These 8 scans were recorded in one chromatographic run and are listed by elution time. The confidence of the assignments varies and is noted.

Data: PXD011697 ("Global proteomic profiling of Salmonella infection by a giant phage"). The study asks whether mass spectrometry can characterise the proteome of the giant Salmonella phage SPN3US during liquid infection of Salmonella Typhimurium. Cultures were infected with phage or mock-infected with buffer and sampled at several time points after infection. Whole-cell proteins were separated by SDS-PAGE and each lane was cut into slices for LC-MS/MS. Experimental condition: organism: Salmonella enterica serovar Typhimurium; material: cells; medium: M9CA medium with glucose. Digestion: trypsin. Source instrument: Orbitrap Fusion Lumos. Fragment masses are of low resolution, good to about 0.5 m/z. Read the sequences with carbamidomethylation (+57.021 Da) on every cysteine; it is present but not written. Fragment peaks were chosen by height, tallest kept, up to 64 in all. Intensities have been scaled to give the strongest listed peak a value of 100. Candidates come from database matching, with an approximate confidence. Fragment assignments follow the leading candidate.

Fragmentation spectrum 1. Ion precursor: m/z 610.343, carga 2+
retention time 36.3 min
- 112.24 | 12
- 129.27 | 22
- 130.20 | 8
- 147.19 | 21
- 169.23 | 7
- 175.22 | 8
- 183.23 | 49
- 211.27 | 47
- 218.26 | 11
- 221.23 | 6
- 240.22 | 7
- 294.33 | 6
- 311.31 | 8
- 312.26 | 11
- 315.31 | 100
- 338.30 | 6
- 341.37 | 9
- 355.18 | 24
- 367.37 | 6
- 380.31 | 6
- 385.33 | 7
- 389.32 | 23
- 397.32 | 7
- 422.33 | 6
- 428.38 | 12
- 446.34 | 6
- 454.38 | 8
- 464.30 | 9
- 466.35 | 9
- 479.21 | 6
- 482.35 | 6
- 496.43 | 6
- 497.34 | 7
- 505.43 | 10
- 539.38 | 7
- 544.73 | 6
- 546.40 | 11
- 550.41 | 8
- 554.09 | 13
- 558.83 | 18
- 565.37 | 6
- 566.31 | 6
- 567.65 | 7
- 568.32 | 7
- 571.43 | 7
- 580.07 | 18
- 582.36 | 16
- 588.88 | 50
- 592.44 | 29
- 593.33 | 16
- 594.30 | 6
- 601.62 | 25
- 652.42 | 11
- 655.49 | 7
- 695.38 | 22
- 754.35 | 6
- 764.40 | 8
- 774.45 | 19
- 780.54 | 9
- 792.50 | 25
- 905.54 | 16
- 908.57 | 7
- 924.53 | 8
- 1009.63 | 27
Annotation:
a1 112.24
y1-H2O 129.27
y1 147.19
a2 183.23
b2 211.27
y2 218.26
b3-H2O 294.33
b3 312.26
y3 315.31
b4-H2O 422.33
y4 428.38
y9++ 505.43
b5-H2O 550.41
y5 565.37
b5 568.32
precursor-H2O++ 601.62
y6 652.42
b6 655.49
b7-H2O 774.45
y7 780.54
b7 792.50
b8 905.54
y8 908.57
y9 1009.63
Best candidate: [Delta:H(2)C(2)]-LATQQSHIPAK
Estimated probability: 0.60
Runners-up: none

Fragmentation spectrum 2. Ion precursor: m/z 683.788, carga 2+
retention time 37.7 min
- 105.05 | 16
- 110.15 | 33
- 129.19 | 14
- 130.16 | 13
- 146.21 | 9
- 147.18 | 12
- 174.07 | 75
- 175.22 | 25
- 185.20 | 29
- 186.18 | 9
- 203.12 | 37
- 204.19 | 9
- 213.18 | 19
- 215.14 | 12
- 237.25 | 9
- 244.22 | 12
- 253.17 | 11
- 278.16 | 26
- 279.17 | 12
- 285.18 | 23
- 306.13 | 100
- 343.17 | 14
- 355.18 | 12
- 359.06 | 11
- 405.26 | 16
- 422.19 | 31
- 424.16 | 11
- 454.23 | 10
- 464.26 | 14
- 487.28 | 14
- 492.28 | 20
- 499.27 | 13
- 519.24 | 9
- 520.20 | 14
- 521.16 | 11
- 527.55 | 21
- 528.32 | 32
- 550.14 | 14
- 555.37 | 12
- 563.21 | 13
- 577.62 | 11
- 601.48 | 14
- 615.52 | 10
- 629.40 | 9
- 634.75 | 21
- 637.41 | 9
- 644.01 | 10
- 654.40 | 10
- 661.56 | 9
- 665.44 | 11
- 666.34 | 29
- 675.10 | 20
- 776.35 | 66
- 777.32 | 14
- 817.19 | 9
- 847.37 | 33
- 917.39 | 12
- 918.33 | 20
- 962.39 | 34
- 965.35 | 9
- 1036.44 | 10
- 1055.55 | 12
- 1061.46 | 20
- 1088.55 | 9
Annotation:
imm H 110.15
a2 278.16
y2 285.18
b2 306.13
b3 405.26
y3 422.19
y7++ 424.16
a4 492.28
b4 520.20
y4 550.14
a5 563.21
y6 776.35
y6 iso1 777.32
y7 847.37
a8 917.39
y8 962.39
y9 1061.46
Best candidate: SW[Dioxidation]VDAPEQHHE
Estimated probability: 0.90
Runners-up: none

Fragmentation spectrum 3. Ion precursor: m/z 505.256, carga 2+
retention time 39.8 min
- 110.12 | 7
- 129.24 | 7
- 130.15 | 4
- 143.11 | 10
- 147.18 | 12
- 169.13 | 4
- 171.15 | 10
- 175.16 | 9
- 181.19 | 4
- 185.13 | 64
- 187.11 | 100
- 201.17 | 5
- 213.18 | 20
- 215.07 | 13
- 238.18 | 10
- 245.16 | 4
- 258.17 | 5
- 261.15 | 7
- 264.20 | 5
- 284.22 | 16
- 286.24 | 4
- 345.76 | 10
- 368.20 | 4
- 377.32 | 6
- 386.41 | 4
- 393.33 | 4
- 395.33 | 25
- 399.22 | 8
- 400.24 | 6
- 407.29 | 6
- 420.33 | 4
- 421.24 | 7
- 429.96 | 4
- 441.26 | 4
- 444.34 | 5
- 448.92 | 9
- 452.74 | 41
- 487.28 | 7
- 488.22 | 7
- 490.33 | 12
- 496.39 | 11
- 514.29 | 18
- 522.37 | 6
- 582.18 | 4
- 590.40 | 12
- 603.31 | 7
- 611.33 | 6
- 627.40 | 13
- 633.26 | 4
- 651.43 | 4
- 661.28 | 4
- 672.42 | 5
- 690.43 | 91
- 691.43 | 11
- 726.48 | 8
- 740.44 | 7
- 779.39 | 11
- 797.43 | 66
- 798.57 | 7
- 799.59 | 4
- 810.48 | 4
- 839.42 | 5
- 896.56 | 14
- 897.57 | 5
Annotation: no ion series assigned
Best candidate: no peptide assigned

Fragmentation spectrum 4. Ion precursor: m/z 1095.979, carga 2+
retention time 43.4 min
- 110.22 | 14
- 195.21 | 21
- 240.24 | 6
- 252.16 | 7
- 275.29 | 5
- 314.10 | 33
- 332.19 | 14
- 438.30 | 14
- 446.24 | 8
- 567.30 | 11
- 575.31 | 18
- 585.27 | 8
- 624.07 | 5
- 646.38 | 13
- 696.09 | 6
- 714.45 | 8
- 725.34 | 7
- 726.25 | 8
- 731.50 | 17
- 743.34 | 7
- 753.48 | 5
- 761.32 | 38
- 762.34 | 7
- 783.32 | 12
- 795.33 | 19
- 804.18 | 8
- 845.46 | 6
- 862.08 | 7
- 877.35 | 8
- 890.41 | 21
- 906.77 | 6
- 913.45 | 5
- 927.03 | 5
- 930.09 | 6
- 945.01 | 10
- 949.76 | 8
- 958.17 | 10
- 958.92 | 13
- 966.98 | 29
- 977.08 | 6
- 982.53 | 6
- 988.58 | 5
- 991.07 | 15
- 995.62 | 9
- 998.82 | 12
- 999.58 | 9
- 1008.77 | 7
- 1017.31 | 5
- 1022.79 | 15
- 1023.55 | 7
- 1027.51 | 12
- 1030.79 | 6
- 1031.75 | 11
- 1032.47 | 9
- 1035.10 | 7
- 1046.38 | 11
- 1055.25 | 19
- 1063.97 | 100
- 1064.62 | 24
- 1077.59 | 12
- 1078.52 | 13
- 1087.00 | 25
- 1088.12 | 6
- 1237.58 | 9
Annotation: no ion series assigned
Best candidate: unknown

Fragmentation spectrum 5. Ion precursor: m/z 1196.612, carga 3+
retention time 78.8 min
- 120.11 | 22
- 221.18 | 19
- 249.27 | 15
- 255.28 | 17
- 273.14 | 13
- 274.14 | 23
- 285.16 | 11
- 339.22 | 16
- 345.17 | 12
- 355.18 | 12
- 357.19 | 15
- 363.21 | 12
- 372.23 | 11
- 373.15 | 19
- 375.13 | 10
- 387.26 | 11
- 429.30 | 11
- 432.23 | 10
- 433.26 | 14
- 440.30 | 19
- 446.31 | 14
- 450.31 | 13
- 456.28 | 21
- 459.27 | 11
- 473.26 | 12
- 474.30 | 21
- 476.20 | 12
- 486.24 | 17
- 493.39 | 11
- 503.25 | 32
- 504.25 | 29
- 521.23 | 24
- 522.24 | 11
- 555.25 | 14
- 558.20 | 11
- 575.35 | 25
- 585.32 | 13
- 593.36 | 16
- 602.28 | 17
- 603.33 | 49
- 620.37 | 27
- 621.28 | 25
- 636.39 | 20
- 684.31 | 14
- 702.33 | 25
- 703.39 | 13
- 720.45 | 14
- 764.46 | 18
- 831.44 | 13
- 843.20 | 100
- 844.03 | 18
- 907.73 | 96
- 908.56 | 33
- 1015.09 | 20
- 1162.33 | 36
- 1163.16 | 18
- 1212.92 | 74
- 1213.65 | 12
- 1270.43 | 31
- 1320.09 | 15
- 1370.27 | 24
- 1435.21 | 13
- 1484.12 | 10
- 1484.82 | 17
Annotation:
imm F 120.11
a2 221.18
b2 249.27
b3-H2O 345.17
b3 363.21
b4-H2O 432.23
b4-NH3 433.26
y4 440.30
b4 450.31
b5-H2O 503.25
b5 521.23
b5 iso1 522.24
b6-H2O 602.28
b6-NH3 603.33
b6 620.37
y6 636.39
b7-NH3 702.33
b7-NH3 iso1 703.39
y7 764.46
b8-NH3 831.44
y16++ 907.73
y18++ 1015.09
y21++ 1162.33
y22++ 1212.92
y23++ 1270.43
y24++ 1320.09
y26++ 1435.21
y27++ 1484.82
Best candidate: FTNSAVVETVDTPVVVDEPRPVEN[Deamidated]VEQPVPAPR
Estimated probability: 0.80
Runners-up: none

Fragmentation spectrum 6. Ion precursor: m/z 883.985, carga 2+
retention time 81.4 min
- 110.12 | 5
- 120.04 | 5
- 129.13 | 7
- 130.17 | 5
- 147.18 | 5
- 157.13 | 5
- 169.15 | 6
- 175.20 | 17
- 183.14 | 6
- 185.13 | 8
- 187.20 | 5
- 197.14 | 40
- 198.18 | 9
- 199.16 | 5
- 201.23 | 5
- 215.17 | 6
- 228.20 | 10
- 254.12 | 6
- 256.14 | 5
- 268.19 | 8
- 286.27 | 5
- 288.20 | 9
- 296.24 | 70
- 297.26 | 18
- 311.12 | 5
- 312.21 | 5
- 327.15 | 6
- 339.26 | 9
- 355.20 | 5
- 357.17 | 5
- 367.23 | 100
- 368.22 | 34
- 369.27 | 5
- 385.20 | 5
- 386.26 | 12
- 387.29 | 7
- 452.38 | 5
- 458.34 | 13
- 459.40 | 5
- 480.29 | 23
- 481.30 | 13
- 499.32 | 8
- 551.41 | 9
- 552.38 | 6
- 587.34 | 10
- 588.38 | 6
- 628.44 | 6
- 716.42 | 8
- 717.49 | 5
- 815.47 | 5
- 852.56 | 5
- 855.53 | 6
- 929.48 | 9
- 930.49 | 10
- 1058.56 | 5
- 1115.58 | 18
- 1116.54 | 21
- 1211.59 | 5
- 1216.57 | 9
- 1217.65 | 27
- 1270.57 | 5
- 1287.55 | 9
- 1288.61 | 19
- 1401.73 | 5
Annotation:
y1-H2O 157.13
a2 169.15
y1 175.20
b2 197.14
a3 268.19
y2 288.20
b3 296.24
a4 339.26
b4 367.23
b4 iso1 368.22
y3 387.29
a5 452.38
y4 458.34
y4 iso1 459.40
b5 480.29
b6 551.41
y5 587.34
y6 716.42
y7 815.47
y8 929.48
y9 1058.56
y10 1115.58
y11 1216.57
y12-NH3 1270.57
y12 1287.55
Best candidate: [Delta:H(2)C(2)]-LGVALATGENVEEAVIR
Estimated probability: 0.90
Runners-up: none

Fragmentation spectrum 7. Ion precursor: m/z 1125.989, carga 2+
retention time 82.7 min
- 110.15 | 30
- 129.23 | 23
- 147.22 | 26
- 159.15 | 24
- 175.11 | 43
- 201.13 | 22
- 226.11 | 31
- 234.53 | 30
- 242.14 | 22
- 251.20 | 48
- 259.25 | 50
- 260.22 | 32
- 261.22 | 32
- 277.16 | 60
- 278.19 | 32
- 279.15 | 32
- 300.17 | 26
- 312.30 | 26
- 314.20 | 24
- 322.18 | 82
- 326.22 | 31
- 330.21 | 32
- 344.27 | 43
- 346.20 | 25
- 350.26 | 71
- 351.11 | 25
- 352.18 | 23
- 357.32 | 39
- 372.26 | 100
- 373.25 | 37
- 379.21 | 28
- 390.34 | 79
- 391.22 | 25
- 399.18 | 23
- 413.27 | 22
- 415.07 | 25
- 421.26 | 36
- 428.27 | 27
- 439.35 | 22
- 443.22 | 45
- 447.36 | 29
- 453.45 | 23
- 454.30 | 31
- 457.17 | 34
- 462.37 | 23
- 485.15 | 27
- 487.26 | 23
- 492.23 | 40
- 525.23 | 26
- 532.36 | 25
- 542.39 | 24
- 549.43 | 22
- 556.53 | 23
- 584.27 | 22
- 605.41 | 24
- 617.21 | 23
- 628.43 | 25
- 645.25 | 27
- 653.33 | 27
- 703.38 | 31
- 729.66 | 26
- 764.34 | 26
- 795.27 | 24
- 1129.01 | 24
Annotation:
y1 175.11
a2 251.20
b2 279.15
y2 or a3 322.18
b3 350.26
b4 421.26
b5 492.23
y5 653.33
b7-H2O 703.38
Best candidate: DYAAAQTIEIGMADM[Oxidation]SEDFR picked at isotope +1
Estimated probability: 0.40
Runners-up: DYAAAQTIEIGM[Oxidation]ADMSEDFR picked at isotope +1 (0.35)

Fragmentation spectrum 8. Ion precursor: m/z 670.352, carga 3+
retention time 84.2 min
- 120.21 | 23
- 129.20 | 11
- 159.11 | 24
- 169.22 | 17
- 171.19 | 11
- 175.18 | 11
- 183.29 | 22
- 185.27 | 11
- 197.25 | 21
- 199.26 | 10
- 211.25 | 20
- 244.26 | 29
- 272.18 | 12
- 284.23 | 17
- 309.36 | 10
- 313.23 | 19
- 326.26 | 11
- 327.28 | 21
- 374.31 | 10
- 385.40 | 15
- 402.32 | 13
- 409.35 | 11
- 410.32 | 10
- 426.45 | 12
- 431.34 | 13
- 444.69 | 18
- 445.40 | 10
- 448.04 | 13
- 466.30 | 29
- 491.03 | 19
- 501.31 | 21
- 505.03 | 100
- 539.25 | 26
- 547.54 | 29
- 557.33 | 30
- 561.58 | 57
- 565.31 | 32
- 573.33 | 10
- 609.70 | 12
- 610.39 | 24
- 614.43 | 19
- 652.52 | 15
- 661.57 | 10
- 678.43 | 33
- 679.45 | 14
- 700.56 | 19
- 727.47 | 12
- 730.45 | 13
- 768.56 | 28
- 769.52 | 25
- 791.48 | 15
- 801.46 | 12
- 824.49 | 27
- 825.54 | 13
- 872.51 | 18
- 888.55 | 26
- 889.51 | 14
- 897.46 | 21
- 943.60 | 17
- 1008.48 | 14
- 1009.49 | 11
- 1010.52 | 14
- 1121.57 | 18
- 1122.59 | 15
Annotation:
imm F 120.21
a2 169.22
y1 175.18
b2 197.25
y2-H2O 244.26
b3 326.26
b6++ 374.31
y3 409.35
y8++ or b11+++ 444.69
b7++ 448.04
y4 466.30
y9++ 501.31
b8++ 505.03
b9++ 561.58
y5 565.31
b5 610.39
y6 678.43
y6 iso1 679.45
y12++ 700.56
y7 791.48
y8 888.55
y8 iso1 889.51
b8 1008.48
b8 iso1 1009.49
b9 1121.57
b9 iso1 1122.59
Best candidate: [Delta:H(2)C(2)]-LGEFHHFNLPLLVGM[Oxidation]SR
Estimated probability: 0.85
Runners-up: none